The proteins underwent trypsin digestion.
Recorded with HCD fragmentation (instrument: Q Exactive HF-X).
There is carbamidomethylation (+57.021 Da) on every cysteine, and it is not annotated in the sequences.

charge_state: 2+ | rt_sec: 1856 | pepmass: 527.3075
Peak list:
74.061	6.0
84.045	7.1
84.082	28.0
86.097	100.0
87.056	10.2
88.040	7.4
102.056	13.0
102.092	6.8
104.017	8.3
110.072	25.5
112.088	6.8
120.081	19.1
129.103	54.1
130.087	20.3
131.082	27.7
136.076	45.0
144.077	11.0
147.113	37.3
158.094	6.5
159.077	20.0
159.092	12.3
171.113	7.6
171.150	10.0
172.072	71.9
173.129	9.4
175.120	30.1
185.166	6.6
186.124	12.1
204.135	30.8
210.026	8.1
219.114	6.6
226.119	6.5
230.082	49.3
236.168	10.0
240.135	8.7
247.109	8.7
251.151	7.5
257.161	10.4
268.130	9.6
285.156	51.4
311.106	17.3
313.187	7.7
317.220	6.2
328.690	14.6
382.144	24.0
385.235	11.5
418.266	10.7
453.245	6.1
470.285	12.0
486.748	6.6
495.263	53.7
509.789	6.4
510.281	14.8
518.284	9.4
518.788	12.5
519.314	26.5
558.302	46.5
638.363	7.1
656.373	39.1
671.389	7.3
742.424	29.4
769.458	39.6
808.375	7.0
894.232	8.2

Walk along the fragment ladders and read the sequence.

Neutral precursor mass: 1052.600 Da, from m/z 527.3075 at charge 2+.

Here is the y series, read from the C-terminus and starting from water plus a proton (19.018):
y1 147.113: +128.095 = K
y2 204.135: +57.022 = G
y3 317.220: +113.085 = L/I
y4 418.266: +101.046 = T
y5 519.314: +101.048 = T
y6 656.373: +137.059 = H
y7 769.458: +113.085 = L/I
From the last y ion to the intact peptide (MH+): 284.15 = a gap that fits Q + R (order open)

b ladder from the N-terminus, baseline proton = 1.007:
b2 172.072: +171.065 = a gap that fits G + N (order open)
b3 285.156: +113.084 = L/I

The steps fix [171.065]LLHTTLGK, where a mass stands for residues that they leave open. L is written for L/I.

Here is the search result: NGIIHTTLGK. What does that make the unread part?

171.065 Da is NG, whose residues add up to 171.064.
Whole peptide: calculated 1052.598 Da, measured 1052.600.

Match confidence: almost certain, 99%
Assignments:
* 74.061 = immonium T
* 84.082 = immonium K-17
* 86.097 = immonium L/I
* 87.056 = a1
* 110.072 = immonium H
* 129.103 = y1-18
* 130.087 = y1-17
* 144.077 = a2
* 147.113 = y1
* 171.113 = int GI
* 172.072 = b2
* 186.124 = y2-18
* 204.135 = y2
* 251.151 = int IH
* 257.161 = a3
* 268.130 = b3-17
* 285.156 = b3
* 317.220 = y3
* 328.690 = y6^2
* 385.235 = y7^2
* 418.266 = y4
* 453.245 = int IHTT
* 470.285 = y9^2
* 518.788 = prec-17^2
* 519.314 = y5
* 638.363 = y6-18
* 656.373 = y6
* 769.458 = y7